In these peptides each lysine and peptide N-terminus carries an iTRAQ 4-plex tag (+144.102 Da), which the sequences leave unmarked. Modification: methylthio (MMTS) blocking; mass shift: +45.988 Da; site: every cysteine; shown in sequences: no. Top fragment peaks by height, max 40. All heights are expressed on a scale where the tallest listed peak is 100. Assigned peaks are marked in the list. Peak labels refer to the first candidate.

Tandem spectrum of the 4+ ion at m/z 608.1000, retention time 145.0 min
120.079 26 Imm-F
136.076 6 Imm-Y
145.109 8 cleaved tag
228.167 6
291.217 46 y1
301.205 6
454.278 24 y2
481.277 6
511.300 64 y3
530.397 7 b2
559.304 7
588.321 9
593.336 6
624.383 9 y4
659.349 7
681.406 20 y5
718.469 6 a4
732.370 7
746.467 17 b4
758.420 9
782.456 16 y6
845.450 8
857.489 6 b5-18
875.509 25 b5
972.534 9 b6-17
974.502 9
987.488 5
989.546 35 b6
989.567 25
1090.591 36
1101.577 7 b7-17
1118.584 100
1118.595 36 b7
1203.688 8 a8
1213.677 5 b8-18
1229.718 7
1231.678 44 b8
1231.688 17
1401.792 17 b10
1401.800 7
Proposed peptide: IKSEENELIGFVTGLGYK [confident]
Mods: only the fixed ones
Molecular formula: C103[13C]9H181N24[15N]3O32
Monoisotopic mass: 2428.3579 Da
Explained intensity: 62%

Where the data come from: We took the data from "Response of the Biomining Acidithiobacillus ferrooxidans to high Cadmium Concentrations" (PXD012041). The biological material was derived from Acidithiobacillus ferrooxidans ATCC 53993. Experimental condition: strain: ATCC 53993; material: cells; itraq mix: control (114), adapted to 100 mM CdSO4 (115), 60 min shock in 75 mM CdSO4 (116). Proteins were cut into peptides with trypsin. For these measurements the instrument was TripleTOF 5600.